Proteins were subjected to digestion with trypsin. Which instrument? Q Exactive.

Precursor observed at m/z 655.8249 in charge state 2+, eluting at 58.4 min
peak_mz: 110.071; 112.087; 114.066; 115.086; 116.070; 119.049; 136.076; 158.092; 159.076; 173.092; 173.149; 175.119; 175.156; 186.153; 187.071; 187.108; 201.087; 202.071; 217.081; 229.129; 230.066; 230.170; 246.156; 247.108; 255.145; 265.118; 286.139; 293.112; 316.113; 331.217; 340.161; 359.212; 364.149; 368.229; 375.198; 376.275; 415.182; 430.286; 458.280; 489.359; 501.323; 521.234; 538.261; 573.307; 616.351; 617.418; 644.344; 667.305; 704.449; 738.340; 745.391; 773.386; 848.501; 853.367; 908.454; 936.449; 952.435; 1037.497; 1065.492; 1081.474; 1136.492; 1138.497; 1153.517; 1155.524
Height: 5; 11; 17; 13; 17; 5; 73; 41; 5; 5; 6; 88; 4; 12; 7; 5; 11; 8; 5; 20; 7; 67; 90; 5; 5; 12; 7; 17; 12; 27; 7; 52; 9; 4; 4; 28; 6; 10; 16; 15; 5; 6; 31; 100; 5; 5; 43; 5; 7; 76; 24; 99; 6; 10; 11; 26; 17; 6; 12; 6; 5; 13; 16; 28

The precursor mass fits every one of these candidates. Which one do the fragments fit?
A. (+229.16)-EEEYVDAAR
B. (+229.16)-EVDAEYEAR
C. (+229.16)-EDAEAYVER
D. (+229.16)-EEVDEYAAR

Choose B, (+229.16)-EVDAEYEAR.

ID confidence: confident, 99%
Peaks accounted for: y1 (175.119) | y2 (246.156) | y3 (375.198) | y4 (538.261) | y5 (667.305) | y6 (738.340) | y7 (853.367) | y8 (952.435) | b1 (359.212) | b2 (458.280) | b3 (573.307) | b4 (644.344) | b5 (773.386) | b6 (936.449) | b7 (1065.492) | y1-17 (158.092) | y2-17 (229.129) | y4-17 (521.234) | a1 (331.217) | a2 (430.286) | a4 (616.351) | a5 (745.391) | a6 (908.454) | a7 (1037.497) | int DA-28 (159.076) | int AE-28 (173.092) | int DA (187.071) | int AE (201.087) | int EY-28 (265.118) | int VDA (286.139) | int EY (293.112) | int DAE (316.113) | int AEY (364.149) | int VDAE (415.182) | Imm-R-17 (112.087) | Imm-Y (136.076) | cleaved tag (230.170)